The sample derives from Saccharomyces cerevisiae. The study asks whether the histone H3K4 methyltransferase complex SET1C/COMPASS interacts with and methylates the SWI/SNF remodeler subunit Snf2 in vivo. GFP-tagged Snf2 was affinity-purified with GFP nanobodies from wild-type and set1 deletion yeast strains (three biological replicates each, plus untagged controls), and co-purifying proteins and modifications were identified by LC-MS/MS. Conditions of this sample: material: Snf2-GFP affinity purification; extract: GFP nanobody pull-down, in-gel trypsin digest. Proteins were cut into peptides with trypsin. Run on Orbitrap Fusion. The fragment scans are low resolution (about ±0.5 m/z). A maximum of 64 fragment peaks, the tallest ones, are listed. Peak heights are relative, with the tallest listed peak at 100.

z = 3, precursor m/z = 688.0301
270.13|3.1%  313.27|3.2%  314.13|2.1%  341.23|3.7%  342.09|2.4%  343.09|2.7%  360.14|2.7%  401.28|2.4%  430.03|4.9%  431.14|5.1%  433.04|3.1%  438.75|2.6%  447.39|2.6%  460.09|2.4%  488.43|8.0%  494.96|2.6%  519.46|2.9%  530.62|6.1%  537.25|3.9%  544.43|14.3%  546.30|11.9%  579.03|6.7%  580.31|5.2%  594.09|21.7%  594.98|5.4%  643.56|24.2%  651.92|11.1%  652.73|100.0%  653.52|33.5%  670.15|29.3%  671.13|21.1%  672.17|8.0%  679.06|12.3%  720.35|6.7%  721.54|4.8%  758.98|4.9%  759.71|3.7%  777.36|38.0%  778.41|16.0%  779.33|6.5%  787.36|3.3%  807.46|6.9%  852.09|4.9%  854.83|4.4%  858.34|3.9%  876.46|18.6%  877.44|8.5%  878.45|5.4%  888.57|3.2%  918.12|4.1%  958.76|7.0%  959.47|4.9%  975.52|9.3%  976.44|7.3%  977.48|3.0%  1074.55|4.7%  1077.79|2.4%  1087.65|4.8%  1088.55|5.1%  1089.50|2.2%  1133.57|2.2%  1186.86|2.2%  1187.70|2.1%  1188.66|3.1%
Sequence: none found
Neutral mass: 2061.068 Da